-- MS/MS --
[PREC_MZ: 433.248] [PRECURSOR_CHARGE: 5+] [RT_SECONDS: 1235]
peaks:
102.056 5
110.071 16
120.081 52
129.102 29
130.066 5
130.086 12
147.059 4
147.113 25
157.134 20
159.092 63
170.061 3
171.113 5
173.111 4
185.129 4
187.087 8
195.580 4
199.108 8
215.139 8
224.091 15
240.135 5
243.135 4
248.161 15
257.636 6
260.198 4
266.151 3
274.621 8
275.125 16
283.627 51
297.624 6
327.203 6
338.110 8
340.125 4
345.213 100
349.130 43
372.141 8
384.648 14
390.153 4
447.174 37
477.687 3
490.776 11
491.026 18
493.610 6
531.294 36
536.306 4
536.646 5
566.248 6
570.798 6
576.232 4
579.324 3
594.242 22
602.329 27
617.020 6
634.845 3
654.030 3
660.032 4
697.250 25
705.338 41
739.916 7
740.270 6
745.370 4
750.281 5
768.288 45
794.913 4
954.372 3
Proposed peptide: AIELEKPIKSEGEHEVIIK
Chance of being right: 90%
Modified residues: none
Molecular formula: C97H164N24O31
Calculated mass: 2161.1994 Da
Bonds covered: 9 of 18
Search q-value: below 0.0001
Protein's organism: Akkermansia muciniphila
Order not fixed by the main ion series: A1-I2, P7-I8, S10-I17
Fragment assignments: 129.102: y1-H2O; 147.113: y1; 157.134: a2; 110.071: Imm-H; 130.086: y1-NH3; 739.916: y13++; 617.020: y16+++; 570.798: y10++; 493.610: y13+++; 102.056: Imm-E; 260.198: y2; 660.032: y17+++; 185.129: b2; 536.306: y14+++; 634.845: y11++; 579.324: y15+++
Further peaks fit a co-eluting peptide: HHDGFCAWPTK [z=3] - 248.161: y2; 275.125: b2; 345.213: y3; 390.153: b3; 447.174: b4; 531.294: y4; 594.242: b5; 602.329: y5; 697.250: b6; 705.338: y6; 768.288: b7; 954.372: b8

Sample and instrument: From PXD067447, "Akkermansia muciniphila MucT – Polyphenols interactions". Sample from Akkermansia muciniphila ATCC BAA-835. Sample details: strain: MucT (ATCC BAA-835); material: cells; medium: basal medium; treatment: vehicle control; time: 21 h. Digest: trypsin. Acquisition: HCD on Orbitrap Exploris 480.